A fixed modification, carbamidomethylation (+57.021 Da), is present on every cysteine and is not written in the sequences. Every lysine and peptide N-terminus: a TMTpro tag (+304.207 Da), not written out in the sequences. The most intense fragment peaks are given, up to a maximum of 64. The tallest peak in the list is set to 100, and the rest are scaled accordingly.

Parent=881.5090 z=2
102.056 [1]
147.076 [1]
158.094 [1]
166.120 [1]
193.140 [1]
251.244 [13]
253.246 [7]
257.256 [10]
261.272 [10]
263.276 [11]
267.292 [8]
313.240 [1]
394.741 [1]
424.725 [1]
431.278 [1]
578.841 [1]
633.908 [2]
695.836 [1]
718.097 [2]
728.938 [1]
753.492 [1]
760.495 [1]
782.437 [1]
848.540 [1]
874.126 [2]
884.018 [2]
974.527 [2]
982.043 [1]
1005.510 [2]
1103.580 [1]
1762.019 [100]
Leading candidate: AVLAELNASLLGMR (low, 60%); alternatively something unlisted (low, 40%)
Annotation:
102.056,immonium E
158.094,y1-NH3
974.527,y9
1103.580,y10
1762.019,p

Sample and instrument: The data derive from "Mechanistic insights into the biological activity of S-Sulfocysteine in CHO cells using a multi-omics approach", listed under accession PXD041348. The sample analysed here came from Cricetulus griseus. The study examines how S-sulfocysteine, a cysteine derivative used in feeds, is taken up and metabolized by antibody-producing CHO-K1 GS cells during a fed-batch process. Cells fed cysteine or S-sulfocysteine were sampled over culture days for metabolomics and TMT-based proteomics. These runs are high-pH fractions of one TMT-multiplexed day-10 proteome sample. Recorded for this sample: run type: fraction series; strain: CHO-K1 GS; material: cells; extract: tryptic peptides, high pH reversed-phase fraction; fraction: fraction 4. For digestion, trypsin was used. Measured on timsTOF Pro.